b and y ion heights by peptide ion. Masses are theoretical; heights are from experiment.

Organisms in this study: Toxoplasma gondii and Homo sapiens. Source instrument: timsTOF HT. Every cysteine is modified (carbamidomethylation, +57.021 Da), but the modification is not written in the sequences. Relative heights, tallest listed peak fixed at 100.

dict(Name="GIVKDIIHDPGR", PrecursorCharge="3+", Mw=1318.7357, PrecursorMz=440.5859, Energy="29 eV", ms2={581.279: (100, "y5"), 525.788: (73, "y9^2"), 347.685: (66, "y6^2"), 444.220: (66, "y4"), 513.303: (59, "b5"), 329.193: (56, "y3"), 291.143: (50, "y5^2"), 575.322: (45, "y10^2"), 739.471: (43, "b7"), 626.387: (40, "b6"), 922.474: (40, "y8"), 461.741: (37, "y8^2"), 694.363: (37, "y6"), 807.447: (28, "y7")})

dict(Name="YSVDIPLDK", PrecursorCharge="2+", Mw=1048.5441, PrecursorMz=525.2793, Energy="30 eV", ms2={799.456: (100, "y7"), 675.335: (93, "b6"), 700.388: (87, "y6"), 350.171: (85, "b3"), 251.103: (63, "b2"), 585.361: (61, "y5"), 472.277: (59, "y4"), 886.488: (57, "y8")})

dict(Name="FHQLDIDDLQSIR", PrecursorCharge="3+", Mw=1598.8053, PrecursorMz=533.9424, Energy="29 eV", ms2={288.203: (100, "y2"), 285.135: (60, "b2"), 641.304: (52, "b5"), 731.405: (49, "y6"), 846.432: (46, "y7"), 375.235: (43, "y3"), 413.193: (43, "b3"), 984.442: (43, "b8"), 503.294: (40, "y4"), 754.388: (40, "b6"), 616.378: (38, "y5"), 869.415: (33, "b7")})

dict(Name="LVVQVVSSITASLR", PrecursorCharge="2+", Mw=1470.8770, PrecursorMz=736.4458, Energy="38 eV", ms2={834.468: (100, "y8"), 446.272: (74, "y4"), 747.436: (63, "y7"), 288.203: (58, "y2"), 547.320: (55, "y5"), 638.424: (51, "b6"), 375.235: (38, "y3"), 660.404: (36, "y6"), 539.355: (32, "b5"), 725.456: (28, "b7")})

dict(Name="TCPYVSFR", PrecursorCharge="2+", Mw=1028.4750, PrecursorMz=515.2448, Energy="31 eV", ms2={928.435: (100, "y7"), 508.288: (79, "y4"), 671.351: (69, "y5"), 768.404: (63, "y6"), 409.219: (60, "y3")})

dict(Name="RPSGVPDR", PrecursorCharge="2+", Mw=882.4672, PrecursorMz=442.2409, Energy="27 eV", ms2={709.363: (100, "b7"), 727.373: (76, "y7"), 630.321: (46, "y6"), 497.283: (34, "b5"), 543.289: (28, "y5"), 398.215: (20, "b4"), 254.161: (18, "b2"), 486.267: (18, "y4"), 387.199: (17, "y3"), 290.146: (12, "y2"), 594.336: (10, "b6")})

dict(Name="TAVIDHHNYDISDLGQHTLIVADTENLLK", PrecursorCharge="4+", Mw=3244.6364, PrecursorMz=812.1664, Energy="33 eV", ms2={583.765: (100, "b10^2"), 526.251: (90, "b9^2"), 616.366: (85, "y5"), 501.777: (78, "y9^2"), 1122.556: (72, "b20^2"), 903.478: (65, "y8"), 826.454: (63, "y15^2"), 640.307: (62, "b11^2"), 832.441: (62, "y7"), 1172.090: (60, "b21^2"), 958.948: (58, "b17^2"), 733.914: (52, "y13^2"), 1098.081: (48, "y20^2"), 1009.472: (42, "b18^2")})